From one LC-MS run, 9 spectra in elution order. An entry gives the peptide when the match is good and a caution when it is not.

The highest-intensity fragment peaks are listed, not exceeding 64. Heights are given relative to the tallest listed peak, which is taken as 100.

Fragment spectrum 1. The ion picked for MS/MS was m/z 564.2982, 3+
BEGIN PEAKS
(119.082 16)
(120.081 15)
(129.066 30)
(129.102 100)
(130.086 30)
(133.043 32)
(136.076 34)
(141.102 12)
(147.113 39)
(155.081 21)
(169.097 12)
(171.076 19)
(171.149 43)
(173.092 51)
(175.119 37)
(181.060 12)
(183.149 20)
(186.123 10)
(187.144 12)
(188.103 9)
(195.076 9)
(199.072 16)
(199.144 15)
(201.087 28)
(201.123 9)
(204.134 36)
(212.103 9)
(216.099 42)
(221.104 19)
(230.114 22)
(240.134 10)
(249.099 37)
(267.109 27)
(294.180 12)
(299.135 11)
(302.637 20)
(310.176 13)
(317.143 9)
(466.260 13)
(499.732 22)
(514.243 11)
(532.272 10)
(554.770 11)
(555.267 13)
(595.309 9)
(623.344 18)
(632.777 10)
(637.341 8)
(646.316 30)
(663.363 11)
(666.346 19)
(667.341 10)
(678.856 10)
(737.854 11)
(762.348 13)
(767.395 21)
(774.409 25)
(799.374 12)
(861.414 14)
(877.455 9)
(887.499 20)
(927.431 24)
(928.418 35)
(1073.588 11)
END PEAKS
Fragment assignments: 147.113 -> y1+ +K, 204.134 -> y2+ +G, 532.272 -> y5+ +DNV, 646.316 -> y6+ +N, 774.409 -> y7+ +K, 887.499 -> y8+ +L, 1073.588 -> y10+ +SV, 623.344 -> y12++ +TA, 216.099 -> b2+ +TN, 317.143 -> b3+ +T, 129.102 -> y1-H2O+, 130.086 -> y1-NH3+, 186.123 -> y2-H2O+, 678.856 -> y13-NH3++, 199.072 -> b2-NH3+, 299.135 -> b3-H2O+, 188.103 -> a2+
Likeliest peptide: TNTQTASVLKNDNVGK via the M+1 peak 0.99
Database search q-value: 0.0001
From protein: LIM and SH3 domain protein 1 (EmuJ_000751400, A0A068YCP0)
Location: 170-185
Species: Echinococcus multilocularis

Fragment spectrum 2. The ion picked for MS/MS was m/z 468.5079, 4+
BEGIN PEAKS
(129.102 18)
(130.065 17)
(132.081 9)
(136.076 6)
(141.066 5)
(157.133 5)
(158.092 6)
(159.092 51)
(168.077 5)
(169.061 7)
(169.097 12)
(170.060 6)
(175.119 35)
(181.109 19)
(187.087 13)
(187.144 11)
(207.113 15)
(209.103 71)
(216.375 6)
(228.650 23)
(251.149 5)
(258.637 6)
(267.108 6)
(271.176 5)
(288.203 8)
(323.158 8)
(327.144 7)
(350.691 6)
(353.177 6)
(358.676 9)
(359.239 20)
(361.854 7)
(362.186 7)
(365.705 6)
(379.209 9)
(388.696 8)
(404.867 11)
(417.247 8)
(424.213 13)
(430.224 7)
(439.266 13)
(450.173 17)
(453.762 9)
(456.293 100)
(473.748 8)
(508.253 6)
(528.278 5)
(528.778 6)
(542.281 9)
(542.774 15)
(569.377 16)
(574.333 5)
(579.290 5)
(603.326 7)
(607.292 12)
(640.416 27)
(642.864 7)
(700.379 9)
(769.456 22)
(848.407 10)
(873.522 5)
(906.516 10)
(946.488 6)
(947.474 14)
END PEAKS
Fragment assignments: 175.119 -> y1+ +R, 288.203 -> y2+ +I, 359.239 -> y3+ +A, 456.293 -> y4+ +P, 228.650 -> y4++, 569.377 -> y5+ +L, 640.416 -> y6+ +A, 769.456 -> y7+ +E, 906.516 -> y8+ +H, 453.762 -> y8++, 574.333 -> y11++ +AAV, 642.864 -> y12++ +H, 362.186 -> b6++, 528.278 -> b15+++, 271.176 -> y2-NH3+, 439.266 -> y4-NH3+, 168.077 -> b2-H2O+, 169.061 -> b2-NH3+, 353.177 -> b6-H2O++, 388.696 -> b7-H2O++, 848.407 -> b8-NH3+, 424.213 -> b8-H2O++, 946.488 -> b9-H2O+, 947.474 -> b9-NH3+, 473.748 -> b9-H2O++, 542.281 -> b10-H2O++, 542.774 -> b10-NH3++, 607.292 -> b11-NH3++, 158.092 -> a2+, 169.097 -> PA internal, 181.109 -> HA-CO internal, 209.103 -> HA internal, 251.149 -> LH internal, 267.108 -> HE internal, 379.209 -> HAAV internal, 159.092 -> Imm-W
Likeliest peptide: QGWTLHAAVHEALPAIR via the M+1 peak 0.99
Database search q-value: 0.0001
From protein: Nervous system adducin (EmuJ_000240700, A0A087W1R4)
Location: 199-215
Species: Echinococcus multilocularis

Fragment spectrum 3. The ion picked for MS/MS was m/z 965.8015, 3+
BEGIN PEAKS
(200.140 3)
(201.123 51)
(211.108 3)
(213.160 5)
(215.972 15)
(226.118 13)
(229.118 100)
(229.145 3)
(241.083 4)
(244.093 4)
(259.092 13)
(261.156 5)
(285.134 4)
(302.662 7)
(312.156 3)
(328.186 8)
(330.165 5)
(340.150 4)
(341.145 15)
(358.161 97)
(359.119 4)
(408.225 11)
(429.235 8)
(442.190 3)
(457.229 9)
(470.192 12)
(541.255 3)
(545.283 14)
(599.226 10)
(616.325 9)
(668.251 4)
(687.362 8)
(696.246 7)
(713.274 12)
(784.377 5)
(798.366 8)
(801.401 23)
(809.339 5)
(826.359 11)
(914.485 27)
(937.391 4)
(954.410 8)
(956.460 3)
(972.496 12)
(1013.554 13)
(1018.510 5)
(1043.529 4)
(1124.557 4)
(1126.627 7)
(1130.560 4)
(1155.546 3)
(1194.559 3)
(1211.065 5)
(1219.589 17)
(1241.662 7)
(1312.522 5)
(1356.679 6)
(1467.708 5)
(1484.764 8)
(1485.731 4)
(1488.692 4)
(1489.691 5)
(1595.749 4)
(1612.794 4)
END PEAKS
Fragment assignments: 261.156 -> y2+ +NK, 408.225 -> y3+ +F, 545.283 -> y4+ +H, 616.325 -> y5+ +A, 687.362 -> y6+ +A, 801.401 -> y7+ +N, 914.485 -> y8+ +I, 1013.554 -> y9+ +V, 1126.627 -> y10+ +L, 1241.662 -> y11+ +D, 1356.679 -> y12+ +D, 1484.764 -> y13+ +Q, 1612.794 -> y14+ +Q, 1219.589 -> y21++, 229.118 -> b2+ +VE, 358.161 -> b3+ +E, 457.229 -> b4+ +V, 784.377 -> y7-NH3+, 1467.708 -> y13-NH3+, 1211.065 -> y21-NH3++, 211.108 -> b2-H2O+, 340.150 -> b3-H2O+, 201.123 -> a2+, 330.165 -> a3+, 429.235 -> a4+, 213.160 -> LV internal, 226.118 -> PQ internal, 241.083 -> EE-H2O internal, 244.093 -> QD internal, 259.092 -> EE internal, 285.134 -> HF internal, 328.186 -> DLV internal, 341.145 -> PQD internal, 359.119 -> QDD internal, 470.192 -> PQDE internal, 713.274 -> PQDEEN internal
Likeliest peptide: VEEVPQDEENLQQDDLVINAAHFNK via the M+1 peak 0.99
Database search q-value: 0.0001
From protein: Ubiquitin carboxyl-terminal hydrolase 7 (EmuJ_000875300, A0A068YCW6)
Location: 1158-1182
Species: Echinococcus multilocularis

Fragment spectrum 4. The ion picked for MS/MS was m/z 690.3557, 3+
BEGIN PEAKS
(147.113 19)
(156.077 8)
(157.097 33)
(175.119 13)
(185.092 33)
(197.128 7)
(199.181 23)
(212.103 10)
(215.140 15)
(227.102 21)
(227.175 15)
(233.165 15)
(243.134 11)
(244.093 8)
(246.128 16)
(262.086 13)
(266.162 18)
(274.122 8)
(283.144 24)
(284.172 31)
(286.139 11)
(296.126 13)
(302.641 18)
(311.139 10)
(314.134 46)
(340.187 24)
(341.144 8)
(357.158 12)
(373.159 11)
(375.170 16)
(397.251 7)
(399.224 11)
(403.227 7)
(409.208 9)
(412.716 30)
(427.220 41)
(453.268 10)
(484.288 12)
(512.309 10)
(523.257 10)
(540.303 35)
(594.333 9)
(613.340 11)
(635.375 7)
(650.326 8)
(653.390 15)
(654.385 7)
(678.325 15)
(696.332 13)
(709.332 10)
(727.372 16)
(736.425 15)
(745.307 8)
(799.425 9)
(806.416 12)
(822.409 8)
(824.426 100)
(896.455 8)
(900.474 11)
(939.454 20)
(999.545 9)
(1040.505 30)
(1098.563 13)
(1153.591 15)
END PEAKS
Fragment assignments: 147.113 -> y1+ +K, 284.172 -> y2+ +H, 397.251 -> y3+ +L, 484.288 -> y4+ +S, 727.372 -> y6+ +NE, 824.426 -> y7+ +P, 412.716 -> y7++, 939.454 -> y8+ +D, 1040.505 -> y9+ +T, 1153.591 -> y10+ +L, 185.092 -> b2+ +SP, 314.134 -> b3+ +E, 427.220 -> b4+ +L, 540.303 -> b5+ +I, 653.390 -> b6+ +L, 266.162 -> y2-H2O+, 806.416 -> y7-H2O+, 296.126 -> b3-H2O+, 409.208 -> b4-H2O+, 635.375 -> b6-H2O+, 736.425 -> b7-H2O+, 896.455 -> b8-H2O+, 157.097 -> a2+, 286.139 -> a3+, 399.224 -> a4+, 512.309 -> a5+, 197.128 -> LT-H2O internal, 199.181 -> LI-CO internal, 212.103 -> PN internal, 215.140 -> LT internal, 227.102 -> PE internal, 227.175 -> LI internal, 243.134 -> EL internal, 244.093 -> NE internal, 246.128 -> C[Carbamidomethyl]L-CO internal, 262.086 -> TC[Carbamidomethyl] internal, 274.122 -> C[Carbamidomethyl]L internal, 340.187 -> PEL internal, 341.144 -> PNE internal, 357.158 -> LTC[Carbamidomethyl]-H2O internal, 375.170 -> LTC[Carbamidomethyl] internal, 453.268 -> PELI internal, 678.325 -> PNESLH internal
Likeliest peptide: SPELILTC[Carbamidomethyl]LTDPNESLHK via the M+2 peak 0.99
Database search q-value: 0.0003
From protein: PPPDE peptidase domain containing protein 2 (EmuJ_000438500, A0A068Y4E1)
Location: 259-276
Species: Echinococcus multilocularis

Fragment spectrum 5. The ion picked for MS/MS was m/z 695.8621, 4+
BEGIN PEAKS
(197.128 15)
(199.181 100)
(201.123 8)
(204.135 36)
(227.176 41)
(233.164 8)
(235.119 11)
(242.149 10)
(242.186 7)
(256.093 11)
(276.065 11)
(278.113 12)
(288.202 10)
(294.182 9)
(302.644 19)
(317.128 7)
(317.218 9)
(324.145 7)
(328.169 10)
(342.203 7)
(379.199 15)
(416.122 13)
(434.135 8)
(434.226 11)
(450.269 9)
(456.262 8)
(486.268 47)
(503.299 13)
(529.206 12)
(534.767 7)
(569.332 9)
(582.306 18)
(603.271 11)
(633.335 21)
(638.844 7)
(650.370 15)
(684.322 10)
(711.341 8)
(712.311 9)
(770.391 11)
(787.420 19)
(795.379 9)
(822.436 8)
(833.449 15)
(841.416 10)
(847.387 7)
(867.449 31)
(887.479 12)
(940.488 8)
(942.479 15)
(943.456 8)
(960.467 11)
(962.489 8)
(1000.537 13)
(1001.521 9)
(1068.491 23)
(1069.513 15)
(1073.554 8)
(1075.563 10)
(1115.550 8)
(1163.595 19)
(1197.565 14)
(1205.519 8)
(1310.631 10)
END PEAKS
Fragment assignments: 486.268 -> y4+, 633.335 -> y5+ +F, 770.391 -> y6+ +H, 867.449 -> y7+ +P, 434.226 -> y7++, 534.767 -> y9++ +SN, 1197.565 -> y10+ +E, 1310.631 -> y11+ +I, 227.176 -> b2+ +IL, 342.203 -> b3+ +D, 711.341 -> y12-NH3++, 199.181 -> a2+, 328.169 -> PVM internal, 434.135 -> DC[Carbamidomethyl]AS internal, 456.262 -> KPVM internal
Likeliest peptide: ILDC[Carbamidomethyl]ASIKPVMLQIESNPHFPNQK via the M+1 peak 0.85 or something else 0.15
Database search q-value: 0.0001
From protein: Aldo keto reductase family 1 member B4 (EmuJ_001163200, A0A068Y0M7)
Location: 158-181
Species: Echinococcus multilocularis

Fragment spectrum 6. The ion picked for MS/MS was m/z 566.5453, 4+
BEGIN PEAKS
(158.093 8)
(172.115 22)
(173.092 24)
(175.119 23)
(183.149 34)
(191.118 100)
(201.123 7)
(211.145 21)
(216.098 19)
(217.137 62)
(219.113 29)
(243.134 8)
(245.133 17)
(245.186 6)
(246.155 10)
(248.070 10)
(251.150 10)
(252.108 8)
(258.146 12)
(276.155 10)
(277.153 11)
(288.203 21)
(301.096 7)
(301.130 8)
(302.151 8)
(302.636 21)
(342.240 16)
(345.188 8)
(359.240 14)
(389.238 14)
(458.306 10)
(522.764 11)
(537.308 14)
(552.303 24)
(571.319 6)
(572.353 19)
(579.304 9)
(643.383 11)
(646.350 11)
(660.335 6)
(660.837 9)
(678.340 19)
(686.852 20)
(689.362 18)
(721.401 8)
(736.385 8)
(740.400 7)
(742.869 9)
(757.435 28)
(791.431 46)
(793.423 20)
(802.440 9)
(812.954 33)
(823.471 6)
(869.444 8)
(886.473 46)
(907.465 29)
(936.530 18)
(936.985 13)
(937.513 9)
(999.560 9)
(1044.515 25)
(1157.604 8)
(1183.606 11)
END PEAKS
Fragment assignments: 276.155 -> y2+ +EK, 389.238 -> y3+ +L, 552.303 -> y4+ +Y, 689.362 -> y5+ +H, 345.188 -> y5++, 802.440 -> y6+ +L, 812.954 -> y13++, 219.113 -> b2+ +AF, 258.146 -> y2-H2O+, 302.151 -> b3-H2O+, 191.118 -> a2+
Likeliest peptide: AFTASC[Carbamidomethyl]PLDRDILLHYLEK via the M+1 peak 0.90
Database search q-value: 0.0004
From protein: Chloride intracellular channel exc 4 (EmuJ_000110300, A0A087VYW9)
Location: 206-224
Species: Echinococcus multilocularis

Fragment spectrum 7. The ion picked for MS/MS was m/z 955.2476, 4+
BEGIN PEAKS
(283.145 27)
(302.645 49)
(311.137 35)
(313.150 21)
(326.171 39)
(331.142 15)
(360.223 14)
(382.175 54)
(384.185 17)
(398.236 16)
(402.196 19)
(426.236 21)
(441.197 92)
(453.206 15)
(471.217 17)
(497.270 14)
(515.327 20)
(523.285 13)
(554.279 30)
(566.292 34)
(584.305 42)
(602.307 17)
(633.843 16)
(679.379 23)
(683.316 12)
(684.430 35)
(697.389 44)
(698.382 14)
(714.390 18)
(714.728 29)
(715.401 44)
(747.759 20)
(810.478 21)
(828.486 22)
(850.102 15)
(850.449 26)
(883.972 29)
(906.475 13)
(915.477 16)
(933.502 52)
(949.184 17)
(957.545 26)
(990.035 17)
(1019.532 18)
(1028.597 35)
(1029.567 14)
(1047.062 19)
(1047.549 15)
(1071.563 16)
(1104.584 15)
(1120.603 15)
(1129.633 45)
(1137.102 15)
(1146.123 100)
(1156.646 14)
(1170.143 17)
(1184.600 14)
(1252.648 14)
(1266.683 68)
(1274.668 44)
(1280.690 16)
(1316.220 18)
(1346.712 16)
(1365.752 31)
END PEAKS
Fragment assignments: 515.327 -> y5+, 957.545 -> y9+, 1028.597 -> y10+ +A, 1129.633 -> y11+ +T, 1266.683 -> y12+ +H, 633.843 -> y12++, 883.972 -> y17++, 933.502 -> y18++ +V, 990.035 -> y19++ +I, 1047.062 -> y20++ +N, 698.382 -> y20+++, 1146.123 -> y22++ +PT, 1274.668 -> y24++ +PC[Carbamidomethyl], 850.102 -> y24+++, 402.196 -> b5+, 602.307 -> b7+ +LS, 715.401 -> b8+ +I, 828.486 -> b9+ +L, 1365.752 -> b14+, 1137.102 -> y22-H2O++, 384.185 -> b5-H2O+, 497.270 -> b6-H2O+, 584.305 -> b7-H2O+, 697.389 -> b8-H2O+, 810.478 -> b9-H2O+, 313.150 -> PTN internal, 326.171 -> LPD internal, 331.142 -> VC[Carbamidomethyl]A internal, 426.236 -> PTNI internal, 441.197 -> PDID internal, 683.316 -> PC[Carbamidomethyl]PTNI internal
Likeliest peptide: ISGSGLSILPDIDPC[Carbamidomethyl]PTNIVC[Carbamidomethyl]AGIVHTASQQVGVLAR via the M+2 peak 0.85 or something else 0.15
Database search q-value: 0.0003
From protein: AP-2 complex subunit alpha (EmuJ_001050200, A0A068YKU8)
Location: 895-931
Species: Echinococcus multilocularis

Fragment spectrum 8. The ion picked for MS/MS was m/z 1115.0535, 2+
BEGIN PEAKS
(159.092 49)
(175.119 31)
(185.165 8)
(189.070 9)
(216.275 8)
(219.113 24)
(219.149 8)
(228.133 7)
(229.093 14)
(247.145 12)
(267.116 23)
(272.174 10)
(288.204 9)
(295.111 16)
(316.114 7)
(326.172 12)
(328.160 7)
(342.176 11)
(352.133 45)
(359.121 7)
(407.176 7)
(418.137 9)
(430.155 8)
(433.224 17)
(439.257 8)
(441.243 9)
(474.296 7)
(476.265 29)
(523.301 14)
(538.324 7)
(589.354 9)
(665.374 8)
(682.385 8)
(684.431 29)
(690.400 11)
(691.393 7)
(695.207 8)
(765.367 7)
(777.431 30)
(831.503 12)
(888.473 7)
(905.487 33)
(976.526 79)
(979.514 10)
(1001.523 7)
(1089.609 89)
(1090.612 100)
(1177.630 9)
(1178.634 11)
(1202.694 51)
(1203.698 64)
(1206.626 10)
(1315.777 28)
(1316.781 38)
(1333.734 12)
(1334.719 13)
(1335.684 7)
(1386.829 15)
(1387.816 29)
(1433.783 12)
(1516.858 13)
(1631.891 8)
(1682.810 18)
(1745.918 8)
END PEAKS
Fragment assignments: 175.119 -> y1+ +R, 272.174 -> y2+ +P, 765.367 -> y7+, 979.514 -> y9+ +TI, 1206.626 -> y12+ +GGI, 1335.684 -> y13+ +E, 1682.810 -> y16+ +PSY, 247.145 -> b2+ +VF, 433.224 -> b3+ +W, 219.149 -> a2+, 159.092 -> Imm-W
Likeliest peptide: VFWLPSYEGGITIFTGGMPR via the M+1 peak 0.70 or something else 0.30

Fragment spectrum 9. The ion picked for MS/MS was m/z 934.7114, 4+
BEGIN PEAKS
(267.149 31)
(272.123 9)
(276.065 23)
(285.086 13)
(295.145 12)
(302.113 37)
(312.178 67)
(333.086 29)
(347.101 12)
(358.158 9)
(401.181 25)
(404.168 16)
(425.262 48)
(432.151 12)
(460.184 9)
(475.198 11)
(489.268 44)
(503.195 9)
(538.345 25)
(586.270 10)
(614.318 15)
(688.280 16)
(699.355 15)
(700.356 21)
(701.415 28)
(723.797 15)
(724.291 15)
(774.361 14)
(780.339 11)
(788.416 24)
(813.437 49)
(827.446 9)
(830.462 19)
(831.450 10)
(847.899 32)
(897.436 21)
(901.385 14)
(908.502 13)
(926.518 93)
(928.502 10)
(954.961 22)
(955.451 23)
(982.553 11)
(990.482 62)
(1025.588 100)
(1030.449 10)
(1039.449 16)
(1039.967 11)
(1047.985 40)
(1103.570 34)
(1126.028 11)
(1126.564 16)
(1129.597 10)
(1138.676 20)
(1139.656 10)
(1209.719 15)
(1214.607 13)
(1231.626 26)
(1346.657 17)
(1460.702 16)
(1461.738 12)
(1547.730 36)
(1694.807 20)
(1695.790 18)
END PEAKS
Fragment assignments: 312.178 -> y2+ +HR, 425.262 -> y3+ +I, 538.345 -> y4+ +L, 701.415 -> y5+ +Y, 830.462 -> y6+ +E, 990.482 -> y7+ +C[Carbamidomethyl], 1103.570 -> y8+ +L, 1231.626 -> y9+ +Q, 1346.657 -> y10+ +D, 1460.702 -> y11+ +N, 1547.730 -> y12+ +S, 774.361 -> y12++, 1694.807 -> y13+ +F, 847.899 -> y13++, 897.436 -> y14++ +V, 954.961 -> y15++ +D, 1047.985 -> y16++ +W, 1126.028 -> y18++ +GV, 700.356 -> b6+, 813.437 -> b7+ +L, 926.518 -> b8+ +L, 1025.588 -> b9+ +V, 1138.676 -> b10+ +L, 1209.719 -> b11+ +A, 1214.607 -> y9-NH3+, 1695.790 -> y28-H2O++, 908.502 -> b8-H2O+, 272.123 -> DGV internal, 276.065 -> C[Carbamidomethyl]D internal, 302.113 -> WD internal, 333.086 -> C[Carbamidomethyl]DG internal, 347.101 -> AC[Carbamidomethyl]D internal, 401.181 -> VWD internal, 460.184 -> LAC[Carbamidomethyl]D internal
Likeliest peptide: VKVEDELLVLAC[Carbamidomethyl]DGVWDVFSNDQLC[Carbamidomethyl]EYLIHR via the M+1 peak 0.99
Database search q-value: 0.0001
From protein: Protein phosphatase 1b (EmuJ_001088700, A0A068YIP0)
Location: 227-257
Species: Echinococcus multilocularis

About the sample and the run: The sample was obtained from Echinococcus multilocularis. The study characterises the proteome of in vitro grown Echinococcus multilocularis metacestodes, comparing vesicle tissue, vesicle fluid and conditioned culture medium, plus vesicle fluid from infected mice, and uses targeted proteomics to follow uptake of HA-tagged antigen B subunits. Vesicle tissue lysed in 8 M urea, reduced, alkylated, short SDS-PAGE, lane cut into five slices, in-gel trypsin digestion; nanoLC C18 40-min gradient on Q Exactive, data-dependent top-10 label-free acquisition. Proteins were proteolysed with trypsin. MS/MS fragmentation: HCD.